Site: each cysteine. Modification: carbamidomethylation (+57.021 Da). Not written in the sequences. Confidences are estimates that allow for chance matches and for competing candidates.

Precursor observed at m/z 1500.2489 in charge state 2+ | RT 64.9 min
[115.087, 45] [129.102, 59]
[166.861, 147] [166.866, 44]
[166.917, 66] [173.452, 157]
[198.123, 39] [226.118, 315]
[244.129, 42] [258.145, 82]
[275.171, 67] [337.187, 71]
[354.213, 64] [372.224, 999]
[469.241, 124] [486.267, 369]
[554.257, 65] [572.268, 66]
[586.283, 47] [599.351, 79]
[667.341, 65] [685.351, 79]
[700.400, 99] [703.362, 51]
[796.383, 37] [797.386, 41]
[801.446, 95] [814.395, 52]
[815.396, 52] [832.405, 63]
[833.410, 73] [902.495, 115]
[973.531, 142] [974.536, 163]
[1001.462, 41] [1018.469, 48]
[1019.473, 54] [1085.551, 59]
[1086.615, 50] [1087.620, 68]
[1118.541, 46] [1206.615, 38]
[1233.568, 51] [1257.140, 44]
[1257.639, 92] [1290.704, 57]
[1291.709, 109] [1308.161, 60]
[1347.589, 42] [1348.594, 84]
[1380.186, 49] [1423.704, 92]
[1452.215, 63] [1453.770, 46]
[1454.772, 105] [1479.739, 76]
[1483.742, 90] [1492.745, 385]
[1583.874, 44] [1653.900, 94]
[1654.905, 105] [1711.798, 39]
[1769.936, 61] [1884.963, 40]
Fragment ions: 275.171 (y2), 372.224 (y3), 486.267 (y4), 599.351 (y5), 700.400 (y6), 801.446 (y7), 902.495 (y8), 973.531 (y9), 1086.615 (y10), 1290.704 (y12), 1453.770 (y13), 244.129 (b3), 703.362 (b8), 832.405 (b9), 1018.469 (b11), 1347.589 (b14), 258.145 (y2-NH3), 354.213 (y3-H2O), 469.241 (y4-NH3), 226.118 (b3-H2O), 572.268 (b7-H2O), 685.351 (b8-H2O), 814.395 (b9-H2O), 129.102 (a2), 815.396 (b9-H2O iso1), 974.536 (y9 iso1), 1019.473 (b11 iso1)
First choice: VGSGSTTLEGEVDDAKYGFIATTTLNPQK [0.99]
Mods: none | Elemental formula: C130H207N33O48 | Monoisotopic mass: 2998.4771 Da | Share of listed intensity explained: 55% | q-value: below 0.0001 | From protein: L-asparagine amidohydrolase (ansA, A0AA86AQI4) | Position in protein: 295-323 | Species: Sulfurospirillum multivorans | Measured neutral mass: 2998.483 Da | Stretches of unproven order: V1-S3, G4-L8, G10-E11, V12-D14, A15-K16, G18-F19, Q28-K29

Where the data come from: Organisms in this study: Sulfurospirillum multivorans and Sulfurospirillum cavolei NBRC 109482. Experimental condition: material: cells; extract: crude extract, short SDS gel cleanup. For digestion, trypsin was used. The measurements used Orbitrap Fusion as the mass spectrometer and HCD for fragmentation.